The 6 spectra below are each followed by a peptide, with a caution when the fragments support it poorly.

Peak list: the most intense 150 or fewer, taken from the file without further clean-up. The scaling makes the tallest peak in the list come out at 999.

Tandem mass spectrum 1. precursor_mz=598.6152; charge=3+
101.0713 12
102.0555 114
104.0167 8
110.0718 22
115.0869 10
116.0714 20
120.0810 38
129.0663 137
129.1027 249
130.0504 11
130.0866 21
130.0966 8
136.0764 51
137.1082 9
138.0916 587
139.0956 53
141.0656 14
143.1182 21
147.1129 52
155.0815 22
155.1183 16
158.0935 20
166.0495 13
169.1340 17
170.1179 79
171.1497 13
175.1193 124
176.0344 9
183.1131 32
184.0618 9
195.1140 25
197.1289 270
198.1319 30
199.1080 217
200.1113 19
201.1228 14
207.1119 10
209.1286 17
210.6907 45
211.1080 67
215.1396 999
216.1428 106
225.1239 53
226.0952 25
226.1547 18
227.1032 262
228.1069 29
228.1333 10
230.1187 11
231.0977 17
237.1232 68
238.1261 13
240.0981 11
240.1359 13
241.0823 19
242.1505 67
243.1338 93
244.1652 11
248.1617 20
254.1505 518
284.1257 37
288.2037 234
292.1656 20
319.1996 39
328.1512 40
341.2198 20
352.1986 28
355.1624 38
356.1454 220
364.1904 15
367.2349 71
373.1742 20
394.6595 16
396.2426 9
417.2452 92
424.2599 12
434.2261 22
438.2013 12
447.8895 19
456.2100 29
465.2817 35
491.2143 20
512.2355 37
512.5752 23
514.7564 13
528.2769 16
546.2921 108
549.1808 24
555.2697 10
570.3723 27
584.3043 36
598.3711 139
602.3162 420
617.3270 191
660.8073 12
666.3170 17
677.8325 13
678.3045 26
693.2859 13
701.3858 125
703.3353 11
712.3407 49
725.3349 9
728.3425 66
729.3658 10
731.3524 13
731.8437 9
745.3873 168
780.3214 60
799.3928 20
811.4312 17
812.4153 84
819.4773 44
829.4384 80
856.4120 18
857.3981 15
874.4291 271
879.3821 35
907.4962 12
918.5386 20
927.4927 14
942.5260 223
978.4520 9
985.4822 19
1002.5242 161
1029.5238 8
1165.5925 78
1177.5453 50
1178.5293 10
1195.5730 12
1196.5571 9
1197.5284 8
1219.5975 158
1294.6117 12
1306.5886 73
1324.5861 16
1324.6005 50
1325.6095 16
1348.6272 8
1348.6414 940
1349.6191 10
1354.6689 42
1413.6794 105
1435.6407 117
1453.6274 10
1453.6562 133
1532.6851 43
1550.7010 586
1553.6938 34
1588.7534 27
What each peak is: none
Candidate sequences: unknown

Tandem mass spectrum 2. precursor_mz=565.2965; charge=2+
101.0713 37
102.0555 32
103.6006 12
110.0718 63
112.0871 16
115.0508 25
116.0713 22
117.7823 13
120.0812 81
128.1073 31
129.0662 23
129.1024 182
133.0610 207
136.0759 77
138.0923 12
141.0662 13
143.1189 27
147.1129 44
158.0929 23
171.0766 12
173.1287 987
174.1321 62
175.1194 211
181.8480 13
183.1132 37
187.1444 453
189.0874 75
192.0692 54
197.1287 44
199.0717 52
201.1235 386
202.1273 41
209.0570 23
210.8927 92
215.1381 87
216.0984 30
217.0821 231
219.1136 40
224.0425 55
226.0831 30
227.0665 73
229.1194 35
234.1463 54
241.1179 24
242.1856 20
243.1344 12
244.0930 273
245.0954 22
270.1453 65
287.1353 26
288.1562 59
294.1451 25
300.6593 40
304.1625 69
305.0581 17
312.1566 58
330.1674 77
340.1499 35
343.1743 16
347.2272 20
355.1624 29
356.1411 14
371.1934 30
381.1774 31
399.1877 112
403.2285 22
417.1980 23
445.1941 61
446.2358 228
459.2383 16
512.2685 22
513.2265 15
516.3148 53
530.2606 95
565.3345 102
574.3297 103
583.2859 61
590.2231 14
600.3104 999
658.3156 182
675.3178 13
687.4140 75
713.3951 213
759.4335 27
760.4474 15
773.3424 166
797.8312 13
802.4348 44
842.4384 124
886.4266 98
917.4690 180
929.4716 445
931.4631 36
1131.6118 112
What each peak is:
175.1194 y1 +R
600.3104 y5
300.6593 y5++
713.3951 y6 +L
842.4384 y7 +E
929.4716 y8 +S
201.1235 b2 +SL
288.1562 b3 +S
417.1980 b4 +E
158.0929 y1-NH3
343.1743 y3-NH3
583.2859 y5-NH3
183.1132 b2-H2O
270.1453 b3-H2O
399.1877 b4-H2O
512.2685 b5-H2O
173.1287 a2
189.0874 SE-CO internal
199.0717 SE-H2O internal
215.1381 EL-CO internal
217.0821 SE internal
241.1179 PE[Methyl] internal
243.1344 EL internal
312.1566 LSE-H2O internal
330.1674 LSE internal
355.1624 PE[Methyl]N internal
102.0555 E immonium
112.0871 R-NH3 immonium
174.1321 a2 M+1
202.1273 b2 M+1
Candidate sequences:
* SLSELPE[Methyl]NAR	fairly high, 85%
Modified residues: methylation on E7
Backbone bonds with an ion: 5 of 9
Residues whose order the peaks leave open: S1-L2, P6-A9

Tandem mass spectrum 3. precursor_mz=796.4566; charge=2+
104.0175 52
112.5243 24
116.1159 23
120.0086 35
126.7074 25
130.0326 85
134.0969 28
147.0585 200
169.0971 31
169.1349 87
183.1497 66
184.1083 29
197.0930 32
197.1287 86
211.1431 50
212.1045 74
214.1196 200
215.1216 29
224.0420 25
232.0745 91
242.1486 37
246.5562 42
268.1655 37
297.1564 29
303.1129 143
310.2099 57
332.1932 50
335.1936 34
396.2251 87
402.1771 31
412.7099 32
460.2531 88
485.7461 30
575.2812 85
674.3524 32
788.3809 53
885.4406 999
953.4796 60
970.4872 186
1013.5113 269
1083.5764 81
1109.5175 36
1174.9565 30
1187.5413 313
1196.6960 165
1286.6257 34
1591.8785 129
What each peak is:
335.1936 y3 +TSK
1196.6960 y12
211.1431 b2 +PL
268.1655 b3 +G
396.2251 b4 +Q
183.1497 a2
Candidate sequences:
* PLGQPVDGLGPILTSK	low, 55%

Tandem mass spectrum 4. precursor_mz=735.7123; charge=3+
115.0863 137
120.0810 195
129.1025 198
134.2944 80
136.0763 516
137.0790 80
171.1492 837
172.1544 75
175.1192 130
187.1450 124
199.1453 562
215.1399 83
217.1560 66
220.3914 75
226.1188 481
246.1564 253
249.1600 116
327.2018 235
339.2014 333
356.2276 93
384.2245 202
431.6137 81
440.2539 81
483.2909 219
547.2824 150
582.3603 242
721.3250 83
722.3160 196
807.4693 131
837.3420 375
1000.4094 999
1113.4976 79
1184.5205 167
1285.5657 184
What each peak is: none
Candidate sequences: no confident match

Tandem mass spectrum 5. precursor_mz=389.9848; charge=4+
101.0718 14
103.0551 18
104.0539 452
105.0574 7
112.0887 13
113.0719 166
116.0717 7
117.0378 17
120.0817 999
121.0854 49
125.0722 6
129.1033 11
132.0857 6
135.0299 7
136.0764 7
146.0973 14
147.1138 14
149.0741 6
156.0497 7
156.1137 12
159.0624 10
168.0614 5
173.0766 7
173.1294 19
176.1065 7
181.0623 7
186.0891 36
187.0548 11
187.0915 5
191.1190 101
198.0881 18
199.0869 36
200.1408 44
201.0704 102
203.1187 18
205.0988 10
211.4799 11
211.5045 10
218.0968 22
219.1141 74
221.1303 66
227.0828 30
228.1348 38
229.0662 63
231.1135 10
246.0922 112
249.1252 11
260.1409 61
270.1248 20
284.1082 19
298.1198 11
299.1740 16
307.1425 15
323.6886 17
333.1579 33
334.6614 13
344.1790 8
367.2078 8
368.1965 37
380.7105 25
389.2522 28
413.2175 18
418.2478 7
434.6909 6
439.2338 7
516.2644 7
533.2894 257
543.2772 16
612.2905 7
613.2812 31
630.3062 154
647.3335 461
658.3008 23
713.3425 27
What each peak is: none
Candidate sequences: not identified

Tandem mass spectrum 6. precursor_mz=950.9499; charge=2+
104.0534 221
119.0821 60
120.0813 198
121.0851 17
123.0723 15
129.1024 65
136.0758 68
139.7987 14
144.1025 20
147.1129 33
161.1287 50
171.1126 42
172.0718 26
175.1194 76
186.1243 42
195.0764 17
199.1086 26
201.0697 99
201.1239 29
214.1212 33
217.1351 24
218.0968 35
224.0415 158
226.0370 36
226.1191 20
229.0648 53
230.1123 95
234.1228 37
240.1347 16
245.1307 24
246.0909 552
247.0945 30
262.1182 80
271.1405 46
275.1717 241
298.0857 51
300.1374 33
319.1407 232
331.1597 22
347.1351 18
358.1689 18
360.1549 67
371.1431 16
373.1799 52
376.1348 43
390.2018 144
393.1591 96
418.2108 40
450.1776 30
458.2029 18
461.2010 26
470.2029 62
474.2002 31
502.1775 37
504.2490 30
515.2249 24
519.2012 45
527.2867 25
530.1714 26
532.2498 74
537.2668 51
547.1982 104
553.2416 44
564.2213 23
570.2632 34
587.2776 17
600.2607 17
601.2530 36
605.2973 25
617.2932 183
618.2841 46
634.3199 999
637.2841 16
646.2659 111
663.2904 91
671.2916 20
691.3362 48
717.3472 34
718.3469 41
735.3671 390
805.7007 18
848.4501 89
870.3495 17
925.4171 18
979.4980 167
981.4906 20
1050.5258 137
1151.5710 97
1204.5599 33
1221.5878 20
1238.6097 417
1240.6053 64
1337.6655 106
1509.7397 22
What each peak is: none
Candidate sequences: none found

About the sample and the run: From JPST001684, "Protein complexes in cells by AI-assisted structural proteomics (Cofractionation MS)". The sample was sourced from Bacillus subtilis subsp. subtilis str. 168. Proteins were digested with trypsin. Run on Q Exactive.